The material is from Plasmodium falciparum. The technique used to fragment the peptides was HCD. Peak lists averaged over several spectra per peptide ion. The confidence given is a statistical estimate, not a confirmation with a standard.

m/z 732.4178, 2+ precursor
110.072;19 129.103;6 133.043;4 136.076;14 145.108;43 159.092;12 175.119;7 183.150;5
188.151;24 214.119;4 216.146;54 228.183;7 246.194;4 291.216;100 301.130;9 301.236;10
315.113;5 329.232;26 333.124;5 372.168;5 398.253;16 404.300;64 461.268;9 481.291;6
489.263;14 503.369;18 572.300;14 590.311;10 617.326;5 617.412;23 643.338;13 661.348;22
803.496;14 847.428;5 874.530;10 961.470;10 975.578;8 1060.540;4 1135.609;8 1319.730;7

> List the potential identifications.
1. (+144.10)-AIC(+57.02)TAWNVLK(+144.10) (0.99)

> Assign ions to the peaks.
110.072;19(unknown) 129.103;6(unknown) 133.043;4(immonium C(cam)) 136.076;14(unknown) 145.108;43(whole tag) 159.092;12(immonium W) 175.119;7(unknown) 183.150;5(unknown)
188.151;24(a1) 214.119;4(internal-NV) 216.146;54(b1) 228.183;7(unknown) 246.194;4(unknown) 291.216;100(y1) 301.130;9(internal-WN) 301.236;10(a2)
315.113;5(internal-C(+57.02)TA-H2O) 329.232;26(b2) 333.124;5(internal-C(+57.02)TA) 372.168;5(internal-AWN) 398.253;16(unknown) 404.300;64(y2) 461.268;9(a3) 481.291;6(unknown)
489.263;14(b3) 503.369;18(y3) 572.300;14(b4-H2O) 590.311;10(b4) 617.326;5(unknown) 617.412;23(y4) 643.338;13(b5-H2O) 661.348;22(b5)
803.496;14(y5) 847.428;5(b6) 874.530;10(y6) 961.470;10(b7) 975.578;8(y7) 1060.540;4(b8) 1135.609;8(y8) 1319.730;7(unknown)

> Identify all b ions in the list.
b1, b2, b3, b4, b5, b6, b7 and b8.

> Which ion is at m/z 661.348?
The annotation at m/z 661.348 is b5, which stands for the first 5 residues (AICTA), charge 1+.